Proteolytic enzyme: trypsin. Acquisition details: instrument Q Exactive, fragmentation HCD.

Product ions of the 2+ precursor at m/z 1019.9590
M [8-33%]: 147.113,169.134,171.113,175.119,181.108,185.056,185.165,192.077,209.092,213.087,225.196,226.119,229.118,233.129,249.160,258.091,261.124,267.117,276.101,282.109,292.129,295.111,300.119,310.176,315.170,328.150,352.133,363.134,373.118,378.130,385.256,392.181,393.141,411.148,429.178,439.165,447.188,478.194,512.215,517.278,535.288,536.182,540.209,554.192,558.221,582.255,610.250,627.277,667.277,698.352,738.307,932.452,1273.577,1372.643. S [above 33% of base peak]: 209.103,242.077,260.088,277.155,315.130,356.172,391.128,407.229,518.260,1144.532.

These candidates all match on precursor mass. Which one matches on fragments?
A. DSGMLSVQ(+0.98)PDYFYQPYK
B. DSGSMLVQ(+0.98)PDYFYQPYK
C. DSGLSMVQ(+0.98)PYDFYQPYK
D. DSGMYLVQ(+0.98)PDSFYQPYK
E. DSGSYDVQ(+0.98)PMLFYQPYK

Option D, DSGMYLVQ(+0.98)PDSFYQPYK.

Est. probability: 99%
Fragment annotation:
m/z 242.08: b(3)-H2O
m/z 407.23: y(3)
m/z 260.09: b(3)
m/z 1144.53: y(9)
m/z 391.13: b(4)
m/z 518.26: y(4)-NH3
m/z 277.16: internal-YL
m/z 185.06: b(2)-H2O
m/z 554.19: b(5)
m/z 276.10: internal-SGM
m/z 249.16: internal-YL-CO
m/z 147.11: y(1)
m/z 738.31: internal-PDSFYQ
m/z 233.13: internal-PY-CO
m/z 300.12: internal-PDS
m/z 517.28: y(4)-H2O
m/z 310.18: y(2)
m/z 1273.58: y(10)
m/z 261.12: internal-PY
m/z 213.09: internal-PD
m/z 1372.64: y(11)
m/z 932.45: y(7)
m/z 373.12: b(4)-H2O
m/z 439.17: internal-SGMY
m/z 363.13: a(4)
m/z 292.13: internal-YQ
m/z 352.13: internal-GMY
m/z 258.09: internal-SGM-H2O
m/z 667.28: b(6)
m/z 447.19: internal-PDSF
m/z 698.35: y(5)
m/z 295.11: internal-MY
m/z 536.18: b(5)-H2O
m/z 267.12: internal-MY-CO
m/z 535.29: y(4)
m/z 282.11: internal-PDS-H2O
m/z 229.12: internal-VQ(+0.98)
m/z 226.12: internal-QP
m/z 610.25: internal-PDSFY